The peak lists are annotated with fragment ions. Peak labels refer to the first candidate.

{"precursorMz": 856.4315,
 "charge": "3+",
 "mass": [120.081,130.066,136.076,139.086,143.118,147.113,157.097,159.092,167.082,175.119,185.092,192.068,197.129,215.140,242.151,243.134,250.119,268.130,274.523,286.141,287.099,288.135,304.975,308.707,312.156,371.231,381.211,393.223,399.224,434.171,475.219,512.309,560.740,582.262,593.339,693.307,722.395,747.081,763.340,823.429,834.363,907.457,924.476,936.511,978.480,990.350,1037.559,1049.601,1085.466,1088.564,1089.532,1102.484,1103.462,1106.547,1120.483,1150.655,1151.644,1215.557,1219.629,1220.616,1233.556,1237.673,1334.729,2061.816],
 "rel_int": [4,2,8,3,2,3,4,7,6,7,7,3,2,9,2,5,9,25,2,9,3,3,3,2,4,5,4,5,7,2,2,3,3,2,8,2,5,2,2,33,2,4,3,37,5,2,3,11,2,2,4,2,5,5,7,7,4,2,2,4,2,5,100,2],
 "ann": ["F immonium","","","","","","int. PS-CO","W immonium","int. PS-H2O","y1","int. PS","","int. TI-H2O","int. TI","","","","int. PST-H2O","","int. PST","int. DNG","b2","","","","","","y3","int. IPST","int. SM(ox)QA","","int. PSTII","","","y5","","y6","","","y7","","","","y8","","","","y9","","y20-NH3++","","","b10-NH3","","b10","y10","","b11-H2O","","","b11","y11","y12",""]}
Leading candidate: WTSM(ox)QAIDNGIPSTIITESLFAR
How sure: 0.98
Elemental formula: C113H179N29O37S
Calculated mass: 2566.2737 Da
Mass error: -0.4 ppm
Share of listed intensity explained: 74%
Bonds covered: 12 of 22
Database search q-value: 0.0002
Protein match: 6-phosphogluconate dehydrogenase, NAD(+)-dependent, decarboxylating (gntZ, P12013)
Neutral mass: 2566.273 Da

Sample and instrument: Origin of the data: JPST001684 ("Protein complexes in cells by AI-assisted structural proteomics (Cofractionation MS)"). Species of origin: Bacillus subtilis subsp. subtilis str. 168. The proteins had been digested by trypsin. MS/MS acquired on Q Exactive.